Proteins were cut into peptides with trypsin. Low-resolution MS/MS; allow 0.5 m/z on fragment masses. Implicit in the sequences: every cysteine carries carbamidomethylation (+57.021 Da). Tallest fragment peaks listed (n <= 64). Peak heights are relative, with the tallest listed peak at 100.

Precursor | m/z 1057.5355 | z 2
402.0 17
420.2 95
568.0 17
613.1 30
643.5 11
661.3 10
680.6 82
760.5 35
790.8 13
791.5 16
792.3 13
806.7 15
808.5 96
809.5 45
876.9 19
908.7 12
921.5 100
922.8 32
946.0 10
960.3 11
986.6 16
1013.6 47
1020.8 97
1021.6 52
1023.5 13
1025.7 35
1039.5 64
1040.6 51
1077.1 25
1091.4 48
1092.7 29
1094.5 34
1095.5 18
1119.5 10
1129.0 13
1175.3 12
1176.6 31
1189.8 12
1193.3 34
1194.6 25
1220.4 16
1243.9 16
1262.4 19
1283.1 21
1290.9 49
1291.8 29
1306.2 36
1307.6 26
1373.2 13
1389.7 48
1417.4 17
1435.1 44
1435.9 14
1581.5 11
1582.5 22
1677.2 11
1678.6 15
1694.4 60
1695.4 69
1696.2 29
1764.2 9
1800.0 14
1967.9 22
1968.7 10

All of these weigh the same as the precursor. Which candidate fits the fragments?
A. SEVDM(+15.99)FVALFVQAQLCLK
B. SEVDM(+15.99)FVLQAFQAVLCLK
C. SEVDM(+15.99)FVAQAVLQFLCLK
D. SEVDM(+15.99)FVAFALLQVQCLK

Chosen: C (SEVDM(+15.99)FVAQAVLQFLCLK). Per candidate, the matched b and y ions number 8 for A, 7 for B, 17 for C and 6 for D.

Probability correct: 99%
Peak labels: y3 (420.2); y5 (680.6); y6 (808.5); y6 isotope (809.5); y7 (921.5); y8 (1020.8); y8 isotope (1021.6); b9 (1023.5); y9 (1091.4); b10 (1094.5); b10 isotope (1095.5); b11 (1193.3); y11 (1290.9); y11 isotope (1291.8); y12 (1389.7); b14 (1581.5); b17 (1967.9); b17 isotope (1968.7)